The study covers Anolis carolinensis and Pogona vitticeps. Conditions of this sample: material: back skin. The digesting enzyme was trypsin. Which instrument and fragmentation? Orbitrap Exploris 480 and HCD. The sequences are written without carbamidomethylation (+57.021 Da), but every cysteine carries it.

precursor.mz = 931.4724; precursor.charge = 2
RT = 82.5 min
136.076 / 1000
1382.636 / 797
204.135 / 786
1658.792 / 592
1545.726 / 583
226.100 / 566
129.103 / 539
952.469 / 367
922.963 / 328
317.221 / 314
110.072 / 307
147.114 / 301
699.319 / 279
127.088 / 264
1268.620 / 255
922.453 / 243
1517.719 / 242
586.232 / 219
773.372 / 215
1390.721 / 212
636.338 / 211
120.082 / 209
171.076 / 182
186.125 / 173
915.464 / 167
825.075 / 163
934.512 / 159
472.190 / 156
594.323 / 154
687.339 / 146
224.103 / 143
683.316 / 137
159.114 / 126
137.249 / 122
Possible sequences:
- (pyro)-QTMQNLNDRLANYLGK (confident)
PTMs: cyclisation to pyroglutamate on the N-terminus
Calculated monoisotopic mass: 1860.9152 Da
Mass error: +8.1 ppm
Intensity explained: 71%
Bond coverage: 8 of 15
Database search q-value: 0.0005
Source protein: IF rod domain-containing protein (LOC110074871, A0ABM5GM12)
Position in protein: 617-632
Protein's organism: Pogona vitticeps
Neutral mass: 1860.930 Da
Order not shown by the fragments: Q1-Q4, N7-A11
Peaks accounted for: y1-18 = 129.103, imm(Y) = 136.076, y1 = 147.114, y2-18 = 186.125, y2 = 204.135, y3 = 317.221, b4 = 472.190, b5 = 586.232, y5 = 594.323, b12-17^2 = 683.316, b6 = 699.319, b13^2 = 773.372, prec-18^2 = 922.453, prec-17^2 = 922.963, b11 = 1268.620, b12 = 1382.636, y12 = 1390.721, a13 = 1517.719, b13 = 1545.726, b14 = 1658.792